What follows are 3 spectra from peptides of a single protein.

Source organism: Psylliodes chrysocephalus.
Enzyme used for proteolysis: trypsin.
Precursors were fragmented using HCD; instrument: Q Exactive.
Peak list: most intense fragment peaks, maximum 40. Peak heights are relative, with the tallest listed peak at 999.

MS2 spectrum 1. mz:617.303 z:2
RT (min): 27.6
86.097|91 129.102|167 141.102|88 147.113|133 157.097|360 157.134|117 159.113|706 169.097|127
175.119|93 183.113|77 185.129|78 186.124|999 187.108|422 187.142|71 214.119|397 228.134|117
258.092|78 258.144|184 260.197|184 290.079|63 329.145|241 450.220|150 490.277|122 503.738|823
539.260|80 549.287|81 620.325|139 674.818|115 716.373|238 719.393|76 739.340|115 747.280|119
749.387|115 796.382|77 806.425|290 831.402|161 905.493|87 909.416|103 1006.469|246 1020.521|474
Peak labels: Imm-L/I at 86.097, a2 at 129.102, y1 at 147.113, b2 at 157.097, b3 at 228.134, y2 at 260.197, y8^2 at 503.738, y9^2 at 539.260, internal PC(+57.02)TIC(+57.02)D at 747.280, y6 at 749.387, y7 at 909.416, y8 at 1006.469
ID: VGAPC(+57.02)TIC(+57.02)DIK
Probability correct: 0.99
Further peaks fit a co-eluting peptide: NVDVSVAVSTDK [z=2] - b2 at 214.119, b3 at 329.145, y4 at 450.220, y5 at 549.287, y6 at 620.325, y7 at 719.393, y8 at 806.425, y9 at 905.493, y10 at 1020.521

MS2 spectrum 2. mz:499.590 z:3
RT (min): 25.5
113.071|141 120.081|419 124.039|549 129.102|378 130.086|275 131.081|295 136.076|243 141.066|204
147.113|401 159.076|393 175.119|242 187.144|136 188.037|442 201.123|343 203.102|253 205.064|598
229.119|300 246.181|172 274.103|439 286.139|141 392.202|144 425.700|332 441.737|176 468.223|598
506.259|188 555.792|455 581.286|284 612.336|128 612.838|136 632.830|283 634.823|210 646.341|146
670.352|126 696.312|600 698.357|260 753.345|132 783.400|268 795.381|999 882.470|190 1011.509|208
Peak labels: y1-18 at 129.102, y1-17 at 130.086, a2 at 131.081, b2-18 at 141.066, y1 at 147.113, b2 at 159.076, y2 at 246.181, b3 at 274.103, internal GDI at 286.139, y7^2 at 392.202, y8^2 at 441.737, y9^2 at 506.259, y10^2 at 555.792, y11^2 at 612.336, y11^2+i at 612.838, y6 at 646.341, y13^2 at 698.357, y7 at 783.400, y8 at 882.470, y9 at 1011.509
ID: TGDIVEVHEDGVVK
Probability correct: 0.99

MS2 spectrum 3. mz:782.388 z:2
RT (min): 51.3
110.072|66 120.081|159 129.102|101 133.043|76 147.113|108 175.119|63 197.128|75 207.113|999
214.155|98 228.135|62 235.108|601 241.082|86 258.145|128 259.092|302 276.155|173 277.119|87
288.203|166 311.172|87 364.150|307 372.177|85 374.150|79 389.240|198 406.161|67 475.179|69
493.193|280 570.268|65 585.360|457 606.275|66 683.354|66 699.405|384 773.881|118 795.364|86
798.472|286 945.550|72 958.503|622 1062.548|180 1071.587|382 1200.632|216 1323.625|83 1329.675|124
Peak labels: Imm-F at 120.081, y1-18 at 129.102, Imm-C(cam) at 133.043, y1 at 147.113, internal PV at 197.128, a2 at 207.113, b2 at 235.108, internal EE-18 at 241.082, y2-18 at 258.145, internal EE at 259.092, y2 at 276.155, internal FE at 277.119, internal VNP at 311.172, b3 at 364.150, internal EEL at 372.177, internal C(+57.02)VN at 374.150, y3 at 389.240, internal FEE at 406.161, b4-18 at 475.179, b4 at 493.193, y5 at 585.360, b5 at 606.275, y6 at 699.405, parent-17^2 at 773.881, y7 at 798.472, y8 at 958.503, y9 at 1071.587, y10 at 1200.632, y11 at 1329.675
ID: SFEELC(+57.02)VNPVIEK
Probability correct: 0.99

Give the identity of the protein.
long-chain-fatty-acid--CoA ligase (PSYICH_LOCUS6098, A0A9P0CQP0).

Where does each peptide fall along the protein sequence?
VGAPCTICDIK (496-506), TGDIVEVHEDGVVK (560-573), SFEELCVNPVIEK (643-655).

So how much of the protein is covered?
5% coverage, from 38 of 718 residues.